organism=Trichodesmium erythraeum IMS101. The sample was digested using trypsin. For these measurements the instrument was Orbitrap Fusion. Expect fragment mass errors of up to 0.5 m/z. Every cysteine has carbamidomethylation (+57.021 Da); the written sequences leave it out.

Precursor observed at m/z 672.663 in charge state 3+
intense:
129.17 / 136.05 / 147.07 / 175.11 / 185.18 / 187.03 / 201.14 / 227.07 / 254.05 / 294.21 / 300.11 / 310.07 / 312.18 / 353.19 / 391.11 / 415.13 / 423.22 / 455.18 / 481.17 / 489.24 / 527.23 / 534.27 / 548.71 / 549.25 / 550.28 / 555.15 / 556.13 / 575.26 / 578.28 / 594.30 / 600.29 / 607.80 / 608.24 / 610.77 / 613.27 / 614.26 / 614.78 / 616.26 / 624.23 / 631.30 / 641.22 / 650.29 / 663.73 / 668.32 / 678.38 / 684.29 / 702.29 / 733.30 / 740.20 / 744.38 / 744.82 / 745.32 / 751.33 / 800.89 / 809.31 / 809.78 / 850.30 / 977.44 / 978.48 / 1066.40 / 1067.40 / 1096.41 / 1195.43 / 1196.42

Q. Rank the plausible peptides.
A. EGLVEMENHPETGAVIYK - confident

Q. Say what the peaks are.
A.
147.07  y1
310.07  y2
423.22  y3
650.29  y6
751.33  y7
977.44  y9
489.24  y9^2
614.78  y11^2
744.82  y13^2
809.31  y14^2
610.77  y16^3
187.03  b2
300.11  b3
684.29  b12^2
575.26  y5-H2O
733.30  y7-H2O
548.71  y10-H2O^2
136.05  Y immonium
978.48  y9+i